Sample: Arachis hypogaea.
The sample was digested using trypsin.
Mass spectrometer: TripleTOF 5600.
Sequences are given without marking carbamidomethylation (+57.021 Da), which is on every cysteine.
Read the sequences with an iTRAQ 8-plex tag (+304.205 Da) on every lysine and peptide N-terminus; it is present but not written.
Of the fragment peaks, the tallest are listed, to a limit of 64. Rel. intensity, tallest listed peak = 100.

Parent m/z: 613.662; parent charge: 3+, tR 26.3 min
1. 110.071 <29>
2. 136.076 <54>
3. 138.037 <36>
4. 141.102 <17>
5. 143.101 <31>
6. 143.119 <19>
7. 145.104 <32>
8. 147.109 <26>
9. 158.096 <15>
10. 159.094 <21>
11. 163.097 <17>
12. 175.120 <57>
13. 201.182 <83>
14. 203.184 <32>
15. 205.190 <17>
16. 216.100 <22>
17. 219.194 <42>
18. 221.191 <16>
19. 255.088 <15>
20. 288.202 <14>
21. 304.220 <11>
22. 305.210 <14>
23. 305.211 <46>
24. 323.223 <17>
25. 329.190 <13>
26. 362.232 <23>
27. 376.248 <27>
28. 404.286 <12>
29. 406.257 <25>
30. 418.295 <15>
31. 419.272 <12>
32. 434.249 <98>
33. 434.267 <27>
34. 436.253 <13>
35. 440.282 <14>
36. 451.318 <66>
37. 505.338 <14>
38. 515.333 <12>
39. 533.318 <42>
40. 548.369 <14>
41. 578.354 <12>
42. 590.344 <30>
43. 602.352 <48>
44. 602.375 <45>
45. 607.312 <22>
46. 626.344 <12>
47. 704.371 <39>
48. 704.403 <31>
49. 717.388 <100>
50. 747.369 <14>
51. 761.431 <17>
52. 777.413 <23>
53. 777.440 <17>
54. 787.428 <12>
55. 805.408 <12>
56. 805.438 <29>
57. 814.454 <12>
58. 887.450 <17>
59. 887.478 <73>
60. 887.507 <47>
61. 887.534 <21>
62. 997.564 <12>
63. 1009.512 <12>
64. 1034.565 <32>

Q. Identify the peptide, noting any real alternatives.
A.
#1 EVGNTFGIDSQVLR, 99%

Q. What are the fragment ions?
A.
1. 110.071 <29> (n/a)
2. 136.076 <54> (n/a)
3. 138.037 <36> (n/a)
4. 141.102 <17> (n/a)
5. 143.101 <31> (n/a)
6. 143.119 <19> (n/a)
7. 145.104 <32> (n/a)
8. 147.109 <26> (n/a)
9. 158.096 <15> (n/a)
10. 159.094 <21> (n/a)
11. 163.097 <17> (n/a)
12. 175.120 <57> (y1+)
13. 201.182 <83> (n/a)
14. 203.184 <32> (n/a)
15. 205.190 <17> (n/a)
16. 216.100 <22> (n/a)
17. 219.194 <42> (n/a)
18. 221.191 <16> (n/a)
19. 255.088 <15> (n/a)
20. 288.202 <14> (y2+)
21. 304.220 <11> (n/a)
22. 305.210 <14> (n/a)
23. 305.211 <46> (tag ion)
24. 323.223 <17> (n/a)
25. 329.190 <13> (n/a)
26. 362.232 <23> (n/a)
27. 376.248 <27> (n/a)
28. 404.286 <12> (n/a)
29. 406.257 <25> (a1+)
30. 418.295 <15> (n/a)
31. 419.272 <12> (n/a)
32. 434.249 <98> (b1+)
33. 434.267 <27> (n/a)
34. 436.253 <13> (n/a)
35. 440.282 <14> (n/a)
36. 451.318 <66> (n/a)
37. 505.338 <14> (a2+)
38. 515.333 <12> (y4+)
39. 533.318 <42> (b2+)
40. 548.369 <14> (n/a)
41. 578.354 <12> (n/a)
42. 590.344 <30> (b3+)
43. 602.352 <48> (y5+)
44. 602.375 <45> (n/a)
45. 607.312 <22> (n/a)
46. 626.344 <12> (n/a)
47. 704.371 <39> (n/a)
48. 704.403 <31> (n/a)
49. 717.388 <100> (y6+)
50. 747.369 <14> (n/a)
51. 761.431 <17> (n/a)
52. 777.413 <23> (n/a)
53. 777.440 <17> (a5+)
54. 787.428 <12> (b5-H2O+)
55. 805.408 <12> (n/a)
56. 805.438 <29> (b5+)
57. 814.454 <12> (n/a)
58. 887.450 <17> (n/a)
59. 887.478 <73> (n/a)
60. 887.507 <47> (y8+)
61. 887.534 <21> (n/a)
62. 997.564 <12> (n/a)
63. 1009.512 <12> (b7+)
64. 1034.565 <32> (y9+)

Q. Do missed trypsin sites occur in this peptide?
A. None present.

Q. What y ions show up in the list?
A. y1, y2, y4, y5, y6, y8 and y9.

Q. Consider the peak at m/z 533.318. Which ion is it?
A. The signal at m/z 533.318 is annotated b2+: the first 2 residues (EV), charge 1+.

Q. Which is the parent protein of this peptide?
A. Uncharacterized protein (Ahy_B01g051425, A0A445ALZ0), residues 402 to 415; number of other genes with the same peptide: 1.